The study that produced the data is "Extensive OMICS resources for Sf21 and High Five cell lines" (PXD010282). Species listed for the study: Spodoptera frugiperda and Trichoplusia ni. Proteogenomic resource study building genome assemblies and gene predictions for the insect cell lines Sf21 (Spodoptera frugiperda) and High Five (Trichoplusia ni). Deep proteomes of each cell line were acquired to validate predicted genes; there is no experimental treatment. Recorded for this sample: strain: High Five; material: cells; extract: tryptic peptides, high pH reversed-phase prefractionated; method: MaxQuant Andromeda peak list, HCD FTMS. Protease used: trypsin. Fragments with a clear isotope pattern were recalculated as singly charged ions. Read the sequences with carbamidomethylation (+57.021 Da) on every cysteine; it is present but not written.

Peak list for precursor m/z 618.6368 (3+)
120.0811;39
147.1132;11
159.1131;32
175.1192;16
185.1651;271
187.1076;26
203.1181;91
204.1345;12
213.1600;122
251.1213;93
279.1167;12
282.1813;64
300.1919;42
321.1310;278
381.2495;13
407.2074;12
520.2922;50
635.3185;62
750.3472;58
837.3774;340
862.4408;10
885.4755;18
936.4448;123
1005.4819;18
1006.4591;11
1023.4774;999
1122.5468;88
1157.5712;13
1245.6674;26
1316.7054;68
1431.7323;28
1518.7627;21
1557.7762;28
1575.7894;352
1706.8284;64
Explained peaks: 147.1132 is y1 | 204.1345 is y2 | 885.4755 is y11 | 1245.6674 is y14 | 1316.7054 is y15 | 1431.7323 is y16 | 1518.7627 is y17 | 1575.7894 is y18 | 1706.8284 is y19 | 279.1167 is b2 | 187.1076 is y2-NH3 | 1557.7762 is y18-H2O | 251.1213 is a2 | 120.0811 is immonium F
Ranking:
* FMGSDAGFRPLGAGAGGTGK | 90%
PTMs: none; Calculated mass: 1852.8890 Da; Precursor error: -0.2 ppm; Source protein: glucuronosyl-galactosyl-proteoglycan 4-alpha-N-acetylglucosaminyltransferase (LOC113493550, A0A7E5VGF1); Residues: 628-647; Taxon: Trichoplusia ni; Measured neutral mass: 1852.889 Da